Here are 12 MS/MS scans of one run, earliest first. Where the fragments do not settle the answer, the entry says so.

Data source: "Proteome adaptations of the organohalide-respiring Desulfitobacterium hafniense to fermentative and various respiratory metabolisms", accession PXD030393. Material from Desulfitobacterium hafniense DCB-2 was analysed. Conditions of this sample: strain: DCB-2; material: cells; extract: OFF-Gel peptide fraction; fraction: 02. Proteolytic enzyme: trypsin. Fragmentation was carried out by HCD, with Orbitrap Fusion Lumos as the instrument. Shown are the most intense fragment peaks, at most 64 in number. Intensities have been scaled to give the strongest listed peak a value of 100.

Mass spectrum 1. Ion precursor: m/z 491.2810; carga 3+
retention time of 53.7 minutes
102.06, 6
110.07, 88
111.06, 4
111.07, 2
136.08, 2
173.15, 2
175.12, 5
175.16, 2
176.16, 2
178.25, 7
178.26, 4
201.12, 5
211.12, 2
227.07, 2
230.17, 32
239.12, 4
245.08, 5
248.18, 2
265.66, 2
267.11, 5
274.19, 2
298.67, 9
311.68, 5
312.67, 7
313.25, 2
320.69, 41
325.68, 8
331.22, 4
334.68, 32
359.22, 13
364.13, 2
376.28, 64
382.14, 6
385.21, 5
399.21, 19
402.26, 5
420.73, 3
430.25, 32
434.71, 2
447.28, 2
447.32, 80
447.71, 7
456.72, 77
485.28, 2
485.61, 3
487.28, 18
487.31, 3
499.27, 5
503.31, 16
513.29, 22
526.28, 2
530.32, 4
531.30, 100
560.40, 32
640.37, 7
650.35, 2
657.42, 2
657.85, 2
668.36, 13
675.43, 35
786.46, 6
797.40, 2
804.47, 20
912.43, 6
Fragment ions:
ion	m/z
y1+ +K[TMT6plex]	376.28
y2+ +A	447.32
y3+ +I	560.40
y4+ +D	675.43
y5+ +E	804.47
b1+ +[TMT6plex]-E	359.22
b2+ +A	430.25
b3+ +T	531.30
b4+ +H	668.36
b4++	334.68
b5+ +E	797.40
b5++	399.21
b6+ +D	912.43
b6++	456.72
y4-H2O+	657.42
y5-H2O+	786.46
b3-H2O+	513.29
b4-H2O+	650.35
b4-H2O++	325.68
b6-H2O++	447.71
a1+	331.22
a2+	402.26
a3+	503.31
a4+	640.37
precursor-H2O+++	485.28
internal TH-CO	211.12
internal ED-H2O	227.07
internal TH	239.12
internal ED	245.08
internal HE	267.11
internal HED-H2O	364.13
internal HED	382.14
imm E	102.06
imm H	110.07
cleaved tag	230.17
precursor-H2O+++ isotope	485.61
Proposed peptide: [TMT6plex]-EATHEDIAK[TMT6plex]
Posterior probability: 0.99
Other possibilities: none
Theoretical neutral mass: 1470.8084 Da; Bonds covered: 8 of 8

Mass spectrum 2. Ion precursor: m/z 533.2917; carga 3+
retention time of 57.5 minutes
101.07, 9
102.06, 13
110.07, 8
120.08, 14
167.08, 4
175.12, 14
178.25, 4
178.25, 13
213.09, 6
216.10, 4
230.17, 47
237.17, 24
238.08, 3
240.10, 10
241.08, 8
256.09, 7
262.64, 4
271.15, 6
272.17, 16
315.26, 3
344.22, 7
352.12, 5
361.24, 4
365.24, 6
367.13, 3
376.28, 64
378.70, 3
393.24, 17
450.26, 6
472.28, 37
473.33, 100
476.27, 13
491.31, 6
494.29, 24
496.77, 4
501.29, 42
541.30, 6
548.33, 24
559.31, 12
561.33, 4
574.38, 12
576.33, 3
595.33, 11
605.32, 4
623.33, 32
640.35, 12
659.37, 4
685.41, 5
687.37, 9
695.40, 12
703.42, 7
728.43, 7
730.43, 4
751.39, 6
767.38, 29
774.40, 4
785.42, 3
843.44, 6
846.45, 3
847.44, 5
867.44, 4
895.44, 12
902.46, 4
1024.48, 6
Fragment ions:
ion	m/z
y1+ +K[TMT6plex]	376.28
y2+ +D	491.31
y3+ +G	548.33
y4+ +F	695.40
b1+ +[TMT6plex]-N	344.22
b2+ +Q	472.28
b3+ +S	559.31
b4+ +Q	687.37
b5+ +S	774.40
b6+ +Q	902.46
b3-H2O+	541.30
a4+	659.37
imm Q	101.07
imm F	120.08
cleaved tag	230.17
Proposed peptide: [TMT6plex]-NQSQSQFGDK[TMT6plex] isolated at M+1
Posterior probability: 0.99
Other possibilities: none
Theoretical neutral mass: 1595.8309 Da; Bonds covered: 9 of 9

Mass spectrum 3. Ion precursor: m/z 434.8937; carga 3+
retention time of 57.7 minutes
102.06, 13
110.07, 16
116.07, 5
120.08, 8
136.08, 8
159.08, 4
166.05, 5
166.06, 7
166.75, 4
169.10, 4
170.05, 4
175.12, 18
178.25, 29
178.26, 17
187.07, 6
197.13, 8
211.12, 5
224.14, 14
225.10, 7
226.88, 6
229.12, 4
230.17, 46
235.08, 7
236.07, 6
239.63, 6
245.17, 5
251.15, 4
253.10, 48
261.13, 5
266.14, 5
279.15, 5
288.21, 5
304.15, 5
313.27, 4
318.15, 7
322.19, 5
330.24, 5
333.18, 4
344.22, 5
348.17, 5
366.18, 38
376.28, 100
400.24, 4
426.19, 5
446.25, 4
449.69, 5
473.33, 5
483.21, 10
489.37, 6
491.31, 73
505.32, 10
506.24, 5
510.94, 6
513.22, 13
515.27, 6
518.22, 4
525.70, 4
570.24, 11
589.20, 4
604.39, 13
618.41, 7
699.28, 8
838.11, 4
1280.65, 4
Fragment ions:
ion	m/z
y1+ +K[TMT6plex]	376.28
y2+ +D	491.31
y3+ +L	604.39
b2+ +DH	253.10
b3+ +L	366.18
b4+ +M[Oxidation]	513.22
b5+ +G	570.24
b6+ +E	699.28
b2-H2O+	235.08
b3-H2O+	348.17
b5-CH4SO+	506.24
a2+	225.10
internal GE-CO	159.08
internal GE	187.07
internal LD	229.12
internal HL	251.15
internal LM[Oxidation]	261.13
imm E	102.06
imm H	110.07
cleaved tag	230.17
Proposed peptide: DHLM[Oxidation]GELDK[TMT6plex]
Posterior probability: 0.99
Other possibilities: none
Theoretical neutral mass: 1301.6488 Da; Bonds covered: 7 of 8

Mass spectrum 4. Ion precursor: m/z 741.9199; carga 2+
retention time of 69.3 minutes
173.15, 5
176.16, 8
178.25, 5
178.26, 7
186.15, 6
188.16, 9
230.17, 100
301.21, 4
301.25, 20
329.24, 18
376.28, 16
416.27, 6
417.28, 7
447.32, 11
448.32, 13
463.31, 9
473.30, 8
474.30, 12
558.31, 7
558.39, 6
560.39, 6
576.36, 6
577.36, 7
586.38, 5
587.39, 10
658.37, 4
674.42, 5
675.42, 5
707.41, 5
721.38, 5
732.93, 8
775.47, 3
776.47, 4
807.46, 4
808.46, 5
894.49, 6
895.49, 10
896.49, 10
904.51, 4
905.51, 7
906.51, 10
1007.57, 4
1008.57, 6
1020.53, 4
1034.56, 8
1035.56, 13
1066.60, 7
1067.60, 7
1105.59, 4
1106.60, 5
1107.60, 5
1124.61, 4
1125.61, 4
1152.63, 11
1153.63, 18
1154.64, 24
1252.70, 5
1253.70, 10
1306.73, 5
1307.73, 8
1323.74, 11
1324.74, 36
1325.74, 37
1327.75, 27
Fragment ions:
ion	m/z
y1+ +K[TMT6plex]	376.28
y2+ +S	463.31
b1+ +[TMT6plex]-A	301.21
b3+ +QE	558.31
b4+ +Y	721.38
b6+ +IA	905.51
b7+ +D	1020.53
cleaved tag	230.17
Proposed peptide: [TMT6plex]-AQEYIADSK[TMT6plex]
Posterior probability: 0.75
Other possibilities: something else 0.25

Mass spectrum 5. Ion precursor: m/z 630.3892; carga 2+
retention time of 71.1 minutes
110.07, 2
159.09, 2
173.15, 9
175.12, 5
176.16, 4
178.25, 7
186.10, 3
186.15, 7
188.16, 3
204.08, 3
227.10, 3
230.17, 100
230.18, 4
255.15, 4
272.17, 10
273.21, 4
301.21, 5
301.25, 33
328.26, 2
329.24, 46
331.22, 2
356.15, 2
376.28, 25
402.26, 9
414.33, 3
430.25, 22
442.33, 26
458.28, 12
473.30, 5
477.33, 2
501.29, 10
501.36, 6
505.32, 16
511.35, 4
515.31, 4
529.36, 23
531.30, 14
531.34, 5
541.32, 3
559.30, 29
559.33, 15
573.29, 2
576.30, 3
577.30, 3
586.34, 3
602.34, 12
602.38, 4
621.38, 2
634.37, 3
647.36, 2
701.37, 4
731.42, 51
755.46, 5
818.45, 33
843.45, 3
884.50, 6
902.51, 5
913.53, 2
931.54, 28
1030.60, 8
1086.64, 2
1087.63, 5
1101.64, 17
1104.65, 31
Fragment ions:
ion	m/z
y1+ +K[TMT6plex]	376.28
y2+ +E	505.32
y3+ +E	634.37
y4+ +P	731.42
y5+ +S	818.45
y6+ +L	931.54
b1+ +[TMT6plex]-V	329.24
b2+ +L	442.33
b3+ +S	529.36
b5+ +PE	755.46
b6+ +E	884.50
y6-H2O+	913.53
b3-H2O+	511.35
a1+	301.25
a2+	414.33
a3+	501.36
precursor-H2O++	621.38
internal PE	227.10
internal PEE	356.15
cleaved tag	230.17
Proposed peptide: [TMT6plex]-VLSPEEK[TMT6plex]
Posterior probability: 0.99
Other possibilities: none
Theoretical neutral mass: 1258.7538 Da; Bonds covered: 6 of 6

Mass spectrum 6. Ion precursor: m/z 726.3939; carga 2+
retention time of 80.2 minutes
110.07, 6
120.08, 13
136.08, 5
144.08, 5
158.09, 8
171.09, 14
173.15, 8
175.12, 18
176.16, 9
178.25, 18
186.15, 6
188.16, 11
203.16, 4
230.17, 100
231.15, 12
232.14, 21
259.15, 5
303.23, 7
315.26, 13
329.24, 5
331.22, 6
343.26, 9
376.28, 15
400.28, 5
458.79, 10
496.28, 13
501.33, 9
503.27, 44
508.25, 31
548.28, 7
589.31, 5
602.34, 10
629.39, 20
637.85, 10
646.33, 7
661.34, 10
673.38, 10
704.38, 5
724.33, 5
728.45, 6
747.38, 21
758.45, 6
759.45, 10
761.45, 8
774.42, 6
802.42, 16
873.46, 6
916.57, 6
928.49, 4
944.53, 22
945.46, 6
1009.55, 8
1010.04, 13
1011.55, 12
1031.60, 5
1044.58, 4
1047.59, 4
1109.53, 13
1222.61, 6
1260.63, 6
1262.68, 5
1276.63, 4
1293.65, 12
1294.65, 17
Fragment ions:
ion	m/z
y1+ +R	175.12
y2+ +G	232.14
y4+ +FE	508.25
y6+ +TD	724.33
y10+	1109.53
b1+ +[TMT6plex]-L	343.26
b2+ +G	400.28
b3+ +T	501.33
b4+ +Q	629.39
b5+ +V	728.45
b7+ +TD	944.53
y1-NH3+	158.09
b10-NH3+	1260.63
a1+	315.26
imm F	120.08
cleaved tag	230.17
Proposed peptide: [TMT6plex]-LGTQVTDFEGR
Posterior probability: 0.99
Other possibilities: none
Theoretical neutral mass: 1450.7619 Da; Bonds covered: 8 of 10

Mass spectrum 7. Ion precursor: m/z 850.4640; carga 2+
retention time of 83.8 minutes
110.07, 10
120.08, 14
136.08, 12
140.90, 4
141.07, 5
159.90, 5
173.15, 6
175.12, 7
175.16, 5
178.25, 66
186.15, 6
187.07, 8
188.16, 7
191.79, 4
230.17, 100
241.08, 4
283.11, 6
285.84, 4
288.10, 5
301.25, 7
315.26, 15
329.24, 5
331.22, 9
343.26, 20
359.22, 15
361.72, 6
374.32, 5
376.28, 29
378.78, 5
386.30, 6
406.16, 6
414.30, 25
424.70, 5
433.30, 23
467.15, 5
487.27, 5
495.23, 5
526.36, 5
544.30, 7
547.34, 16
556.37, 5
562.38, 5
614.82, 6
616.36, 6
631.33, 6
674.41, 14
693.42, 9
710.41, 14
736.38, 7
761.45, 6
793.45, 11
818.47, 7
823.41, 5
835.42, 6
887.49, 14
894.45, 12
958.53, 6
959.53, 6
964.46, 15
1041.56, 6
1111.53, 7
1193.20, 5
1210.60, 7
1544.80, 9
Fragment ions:
ion	m/z
y1+ +K[TMT6plex]	376.28
b1+ +[TMT6plex]-E	359.22
b2+ +Q	487.27
b3+ +G	544.30
b4+ +S	631.33
b6+ +GF	835.42
b7+ +E	964.46
b8+ +F	1111.53
b9+ +V	1210.60
a1+	331.22
imm F	120.08
cleaved tag	230.17
Proposed peptide: [TMT6plex]-EQGSGFEFVNK[TMT6plex]
Posterior probability: 0.99
Other possibilities: none
Theoretical neutral mass: 1698.8983 Da; Bonds covered: 9 of 10

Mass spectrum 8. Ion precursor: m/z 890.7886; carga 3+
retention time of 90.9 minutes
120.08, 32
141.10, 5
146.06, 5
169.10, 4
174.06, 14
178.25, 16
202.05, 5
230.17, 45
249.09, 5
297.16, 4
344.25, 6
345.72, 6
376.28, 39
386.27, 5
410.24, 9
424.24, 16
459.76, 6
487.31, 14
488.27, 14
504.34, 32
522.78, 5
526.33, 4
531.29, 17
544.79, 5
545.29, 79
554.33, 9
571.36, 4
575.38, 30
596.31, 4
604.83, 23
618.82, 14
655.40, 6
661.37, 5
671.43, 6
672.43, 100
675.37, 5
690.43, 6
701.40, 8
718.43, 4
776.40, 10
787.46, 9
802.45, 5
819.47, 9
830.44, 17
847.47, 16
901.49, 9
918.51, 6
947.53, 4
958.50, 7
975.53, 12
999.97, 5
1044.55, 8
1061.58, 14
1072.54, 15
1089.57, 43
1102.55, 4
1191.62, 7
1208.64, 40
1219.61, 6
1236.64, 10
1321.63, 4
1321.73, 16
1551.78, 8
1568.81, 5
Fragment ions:
ion	m/z
y1+ +K[TMT6plex]	376.28
y2+ +Q	504.34
y3+ +A	575.38
y4+ +P	672.43
y5+ +D	787.46
y9+	1321.63
b1+ +[TMT6plex]-R	386.27
b3+ +GQ	571.36
b4+ +F	718.43
b5+ +E	847.47
b5++	424.24
b6+ +A	918.51
b6++	459.76
b7+ +G	975.53
b7++	488.27
b8+ +N	1089.57
b8++	545.29
b9+ +F	1236.64
b9++	618.82
b10++ +L	675.37
b12+ +SD	1551.78
b12++	776.40
b15++ +W[Dioxidation]ND	999.97
y2-NH3+	487.31
y4-NH3+	655.40
y7-NH3+	1102.55
b3-NH3+	554.33
b4-NH3+	701.40
b5-NH3+	830.44
b7-NH3+	958.50
b8-NH3+	1072.54
b9-NH3+	1219.61
a4+	690.43
a5+	819.47
a7+	947.53
a8+	1061.58
a9+	1208.64
internal PA-CO	141.10
internal PA	169.10
internal PAQ	297.16
imm F	120.08
cleaved tag	230.17
Proposed peptide: [TMT6plex]-RGQFEAGNFLSDW[Dioxidation]NDPAQK[TMT6plex]
Posterior probability: 0.90
Other possibilities: none
Theoretical neutral mass: 2669.3240 Da; Bonds covered: 15 of 18

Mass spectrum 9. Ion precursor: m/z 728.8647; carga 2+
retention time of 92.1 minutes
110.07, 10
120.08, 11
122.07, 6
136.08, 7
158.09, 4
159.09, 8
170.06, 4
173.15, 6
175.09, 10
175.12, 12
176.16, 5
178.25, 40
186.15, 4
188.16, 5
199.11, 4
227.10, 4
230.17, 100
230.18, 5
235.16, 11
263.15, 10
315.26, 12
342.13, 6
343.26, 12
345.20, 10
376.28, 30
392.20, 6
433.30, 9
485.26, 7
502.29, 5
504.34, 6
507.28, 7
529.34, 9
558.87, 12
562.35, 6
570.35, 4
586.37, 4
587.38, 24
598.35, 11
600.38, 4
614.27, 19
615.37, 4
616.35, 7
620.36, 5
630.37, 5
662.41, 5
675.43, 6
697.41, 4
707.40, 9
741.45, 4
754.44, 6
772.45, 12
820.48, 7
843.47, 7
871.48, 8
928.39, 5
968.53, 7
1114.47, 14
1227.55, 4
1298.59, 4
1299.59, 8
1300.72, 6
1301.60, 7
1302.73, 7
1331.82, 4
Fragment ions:
ion	m/z
y1+ +R	175.12
y4+ +FM[Dioxidation]E	614.27
y8+	928.39
y9+ +W	1114.47
b1+ +[TMT6plex]-I	343.26
b2+ +W	529.34
b3+ +A	600.38
b6+ +GAD	843.47
y1-NH3+	158.09
a1+	315.26
imm F	120.08
imm W	159.09
cleaved tag	230.17
Proposed peptide: [TMT6plex]-IWAGADFM[Dioxidation]ER
Posterior probability: 0.85
Other possibilities: something else 0.15
Theoretical neutral mass: 1455.7019 Da; Bonds covered: 5 of 9

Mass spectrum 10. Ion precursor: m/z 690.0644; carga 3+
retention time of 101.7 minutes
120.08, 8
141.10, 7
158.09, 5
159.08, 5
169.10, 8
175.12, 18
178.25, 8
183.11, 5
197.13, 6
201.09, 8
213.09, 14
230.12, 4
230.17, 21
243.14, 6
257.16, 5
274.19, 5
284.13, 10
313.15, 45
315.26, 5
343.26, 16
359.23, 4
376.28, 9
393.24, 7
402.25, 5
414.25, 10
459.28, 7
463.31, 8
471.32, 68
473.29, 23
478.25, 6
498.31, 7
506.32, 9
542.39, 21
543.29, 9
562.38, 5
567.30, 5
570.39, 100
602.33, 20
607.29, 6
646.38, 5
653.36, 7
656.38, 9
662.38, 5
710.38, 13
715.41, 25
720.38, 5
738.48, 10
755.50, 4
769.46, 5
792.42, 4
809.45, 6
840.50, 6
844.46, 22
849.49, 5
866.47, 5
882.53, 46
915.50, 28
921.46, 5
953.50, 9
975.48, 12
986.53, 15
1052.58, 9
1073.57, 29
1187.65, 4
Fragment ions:
ion	m/z
y1+ +R	175.12
y2+ +V	274.19
y3+ +Q	402.25
y4+ +A	473.29
y5+ +E	602.33
y6+ +L	715.41
y7+ +E	844.46
y8+ +A	915.50
y9+ +A	986.53
y10+ +S	1073.57
b1+ +[TMT6plex]-I	343.26
b2+ +Q	471.32
b3+ +V	570.39
b6+ +P[Oxidation]AQ	882.53
y1-NH3+	158.09
y2-NH3+	257.16
a1+	315.26
a3+	542.39
internal SA	159.08
internal AE	201.09
internal SAA	230.12
internal EL	243.14
internal P[Oxidation]AQ	313.15
cleaved tag	230.17
Proposed peptide: [TMT6plex]-IQVP[Oxidation]AQISAAELEAQVR
Posterior probability: 0.50
Other possibilities: something else 0.50

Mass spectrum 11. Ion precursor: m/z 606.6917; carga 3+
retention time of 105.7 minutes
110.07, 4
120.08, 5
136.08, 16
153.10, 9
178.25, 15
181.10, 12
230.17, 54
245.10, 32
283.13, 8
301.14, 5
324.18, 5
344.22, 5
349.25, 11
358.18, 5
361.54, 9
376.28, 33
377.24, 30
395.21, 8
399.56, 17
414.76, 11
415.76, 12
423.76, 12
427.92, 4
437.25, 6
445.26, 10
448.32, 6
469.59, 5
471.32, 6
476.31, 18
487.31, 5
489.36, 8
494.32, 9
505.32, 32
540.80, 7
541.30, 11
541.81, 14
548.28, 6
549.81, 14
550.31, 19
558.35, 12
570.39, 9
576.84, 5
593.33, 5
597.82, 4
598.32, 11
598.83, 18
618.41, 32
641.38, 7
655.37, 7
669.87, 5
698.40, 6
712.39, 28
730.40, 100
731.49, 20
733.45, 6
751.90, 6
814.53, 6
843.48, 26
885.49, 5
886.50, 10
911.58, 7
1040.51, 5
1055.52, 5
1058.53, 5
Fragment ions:
ion	m/z
y1+ +K[TMT6plex]	376.28
y2+ +E	505.32
y3+ +L	618.41
y4+ +I	731.49
b1+ +[TMT6plex]-N	344.22
b2+ +T	445.26
b3+ +L	558.35
b5+ +GD	730.40
b6+ +I	843.48
y2-H2O+	487.31
y5-CH4SO+	814.53
y6-CH4SO+	911.58
b5-H2O+	712.39
internal IPM[Oxidation]	358.18
cleaved tag	230.17
Proposed peptide: [TMT6plex]-NTLGDIPM[Oxidation]ILEK[TMT6plex]
Posterior probability: 0.85
Other possibilities: [TMT6plex]-NTLGDIP[Oxidation]MILEK[TMT6plex] 0.10
The fragments leave the site open.
Theoretical neutral mass: 1817.0374 Da; Bonds covered: 9 of 11

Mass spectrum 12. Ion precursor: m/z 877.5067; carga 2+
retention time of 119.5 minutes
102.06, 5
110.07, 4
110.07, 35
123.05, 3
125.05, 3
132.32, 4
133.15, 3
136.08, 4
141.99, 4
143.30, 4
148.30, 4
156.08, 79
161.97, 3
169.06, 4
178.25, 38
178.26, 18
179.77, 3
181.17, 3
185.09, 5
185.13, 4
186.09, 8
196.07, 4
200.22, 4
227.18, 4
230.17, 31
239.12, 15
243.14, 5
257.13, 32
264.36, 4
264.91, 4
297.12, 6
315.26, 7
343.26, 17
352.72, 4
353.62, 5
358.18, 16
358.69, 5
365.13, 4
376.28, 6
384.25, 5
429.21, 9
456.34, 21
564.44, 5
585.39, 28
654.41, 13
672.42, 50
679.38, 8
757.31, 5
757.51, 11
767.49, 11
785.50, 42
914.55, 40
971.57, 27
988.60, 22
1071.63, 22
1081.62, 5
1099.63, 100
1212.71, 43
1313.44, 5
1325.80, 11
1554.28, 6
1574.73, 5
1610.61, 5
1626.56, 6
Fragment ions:
ion	m/z
y1+ +H	156.08
y2+ +T	257.13
y3+ +T	358.18
y4+ +A	429.21
b1+ +[TMT6plex]-L	343.26
b2+ +L	456.34
b3+ +E	585.39
b4+ +S	672.42
b5+ +I	785.50
b6+ +E	914.55
b7+ +G	971.57
b8+ +Q	1099.63
b9+ +L	1212.71
b10+ +I	1325.80
y2-H2O+	239.12
b4-H2O+	654.41
b5-H2O+	767.49
b8-H2O+	1081.62
a1+	315.26
a5+	757.51
a8+	1071.63
internal IA	185.13
internal GQ	186.09
internal LI	227.18
internal LE	243.14
imm E	102.06
imm H	110.07
cleaved tag	230.17
Proposed peptide: [TMT6plex]-LLESIEGQLIATTH
Posterior probability: 0.99
Other possibilities: none
Theoretical neutral mass: 1752.9825 Da; Bonds covered: 13 of 13